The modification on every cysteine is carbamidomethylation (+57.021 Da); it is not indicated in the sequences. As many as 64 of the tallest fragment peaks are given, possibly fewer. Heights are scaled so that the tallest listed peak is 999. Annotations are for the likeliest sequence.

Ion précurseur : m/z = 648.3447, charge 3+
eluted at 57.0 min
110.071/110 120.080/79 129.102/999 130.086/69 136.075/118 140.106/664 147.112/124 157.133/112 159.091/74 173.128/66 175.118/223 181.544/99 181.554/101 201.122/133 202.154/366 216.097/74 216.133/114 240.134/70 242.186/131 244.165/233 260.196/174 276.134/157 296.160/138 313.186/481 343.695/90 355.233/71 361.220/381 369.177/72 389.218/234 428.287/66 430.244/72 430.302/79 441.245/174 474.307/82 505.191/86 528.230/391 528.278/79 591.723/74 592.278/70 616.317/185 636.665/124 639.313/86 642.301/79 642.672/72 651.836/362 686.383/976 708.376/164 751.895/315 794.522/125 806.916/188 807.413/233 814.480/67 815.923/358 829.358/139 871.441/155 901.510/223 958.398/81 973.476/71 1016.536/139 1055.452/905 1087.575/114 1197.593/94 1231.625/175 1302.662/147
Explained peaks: {"175.12": "y1 +R", "361.22": "y3 +VS", "686.38": "y6 +PID", "343.70": "y6^2", "814.48": "y7 +K", "901.51": "y8 +S", "1016.54": "y9 +D", "1087.58": "y10 +A", "1231.63": "y12 +GS", "616.32": "y12^2", "1302.66": "y13 +A", "651.84": "y13^2", "708.38": "y14^2 +I", "751.90": "y15^2 +S", "815.92": "y16^2 +Q", "313.19": "b2 +K(+56.03)Q", "441.25": "b3 +Q", "528.28": "b4 +S", "806.92": "y16-18^2", "807.41": "y16-17^2", "871.44": "y17-17^2", "296.16": "b2-17", "157.13": "a1", "642.67": "prec-17^3", "173.13": "SI-28 internal", "201.12": "SI internal", "216.10": "QS internal", "216.13": "SK internal"}
Candidate peptides:
1. K(+56.03)QQSIAGSADSKPIDVSR	90%
Mods: propionylation on K1 | Precursor mass error: +0.2 ppm | Cleavages seen: 12 of 17 | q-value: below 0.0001 | Organism: Homo sapiens

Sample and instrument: The study covers Escherichia coli and Homo sapiens. The sample: strain: A549; material: cells; treatment: 4% formaldehyde fixation; dose: 1 mM labeling reagent; time: 30 min labeling; medium: Ham's F-12K with 10% FBS. The proteins were cleaved with trypsin. For these measurements the instrument was Orbitrap Eclipse and fragmentation was done by HCD.